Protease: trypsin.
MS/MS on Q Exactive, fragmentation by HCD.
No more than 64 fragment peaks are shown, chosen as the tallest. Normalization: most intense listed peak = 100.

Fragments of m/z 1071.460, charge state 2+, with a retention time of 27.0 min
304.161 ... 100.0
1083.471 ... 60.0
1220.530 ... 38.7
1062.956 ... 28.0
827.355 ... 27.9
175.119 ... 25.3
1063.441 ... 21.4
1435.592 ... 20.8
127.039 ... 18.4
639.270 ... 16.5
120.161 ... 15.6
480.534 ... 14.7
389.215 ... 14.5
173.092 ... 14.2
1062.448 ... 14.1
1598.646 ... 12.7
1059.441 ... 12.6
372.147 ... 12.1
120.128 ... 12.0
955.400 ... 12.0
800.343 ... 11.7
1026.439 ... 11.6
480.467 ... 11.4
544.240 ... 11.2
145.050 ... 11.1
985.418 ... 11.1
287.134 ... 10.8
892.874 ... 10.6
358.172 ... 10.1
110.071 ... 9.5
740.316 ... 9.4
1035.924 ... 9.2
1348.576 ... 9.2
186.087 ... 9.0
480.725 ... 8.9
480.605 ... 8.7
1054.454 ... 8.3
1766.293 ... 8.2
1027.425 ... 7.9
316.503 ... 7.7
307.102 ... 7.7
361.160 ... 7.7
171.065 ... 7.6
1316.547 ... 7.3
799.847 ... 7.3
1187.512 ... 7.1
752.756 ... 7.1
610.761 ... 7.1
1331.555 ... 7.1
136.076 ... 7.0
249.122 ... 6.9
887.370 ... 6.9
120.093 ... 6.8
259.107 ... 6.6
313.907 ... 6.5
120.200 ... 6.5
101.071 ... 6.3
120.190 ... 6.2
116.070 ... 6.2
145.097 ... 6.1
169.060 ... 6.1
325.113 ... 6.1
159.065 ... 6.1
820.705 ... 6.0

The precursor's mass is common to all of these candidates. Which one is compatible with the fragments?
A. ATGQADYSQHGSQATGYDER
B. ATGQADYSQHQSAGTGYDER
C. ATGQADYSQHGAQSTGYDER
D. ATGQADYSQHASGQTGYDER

Choice C, ATGQADYSQHGAQSTGYDER.

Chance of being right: 99%
Annotated peaks: 101.071: imm Q, 110.071: imm H, 136.076: imm Y, 145.097: a2, 173.092: b2, 175.119: y1, 186.087: int GQ, 287.134: y2-NH3, 304.161: y2, 358.172: b4, 544.240: b6, 610.761: y11^2, 639.270: y5, 740.316: y6, 799.847: y14^2, 800.343: y14^2 iso1, 827.355: y7, 892.874: y16^2, 955.400: y8, 985.418: y18^2, 1026.439: y9, 1027.425: y19-NH3^2, 1035.924: y19^2, 1059.441: b10, 1062.448: prec-H2O^2, 1062.956: prec-NH3^2, 1083.471: y10, 1187.512: b12, 1220.530: y11, 1331.555: y12-NH3, 1348.576: y12, 1435.592: y13